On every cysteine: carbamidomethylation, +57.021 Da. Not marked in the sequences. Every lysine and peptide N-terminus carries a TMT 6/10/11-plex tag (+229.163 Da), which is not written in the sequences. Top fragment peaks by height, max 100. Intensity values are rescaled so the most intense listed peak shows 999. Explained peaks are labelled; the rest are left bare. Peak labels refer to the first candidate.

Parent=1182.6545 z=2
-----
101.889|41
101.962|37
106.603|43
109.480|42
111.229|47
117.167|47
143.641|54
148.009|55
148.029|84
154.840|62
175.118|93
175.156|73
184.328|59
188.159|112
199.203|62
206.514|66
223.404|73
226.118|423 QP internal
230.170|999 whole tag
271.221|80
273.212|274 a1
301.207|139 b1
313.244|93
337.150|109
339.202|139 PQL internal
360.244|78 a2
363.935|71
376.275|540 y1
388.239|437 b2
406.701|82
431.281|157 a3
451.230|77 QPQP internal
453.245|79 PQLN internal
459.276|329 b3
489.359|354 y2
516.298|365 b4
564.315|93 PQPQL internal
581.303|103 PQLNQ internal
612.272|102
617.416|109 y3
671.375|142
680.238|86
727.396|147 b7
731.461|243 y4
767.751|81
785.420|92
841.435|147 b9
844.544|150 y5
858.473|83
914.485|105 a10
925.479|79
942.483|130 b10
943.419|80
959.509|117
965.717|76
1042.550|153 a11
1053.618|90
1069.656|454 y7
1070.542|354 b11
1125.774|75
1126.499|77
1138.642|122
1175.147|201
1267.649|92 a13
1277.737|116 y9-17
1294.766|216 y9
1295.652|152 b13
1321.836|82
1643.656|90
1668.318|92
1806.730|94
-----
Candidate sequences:
1) ASAGPGGGGTQPQPQLNQLK (confidence 0.99)
Modified residues: only the fixed ones
Monoisotopic mass: 2363.2963 Da
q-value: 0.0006
From protein: Probable ATP-dependent RNA helicase DDX6 (Ddx6, P54823)
Measured neutral mass: 2363.294 Da

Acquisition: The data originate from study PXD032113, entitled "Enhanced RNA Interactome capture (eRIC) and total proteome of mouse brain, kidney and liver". The biological source of the sample is Mus musculus. Sample details: strain: C57BL/6J; genotype: wild type. Digested with trypsin. Spectrometer: Orbitrap Fusion Lumos.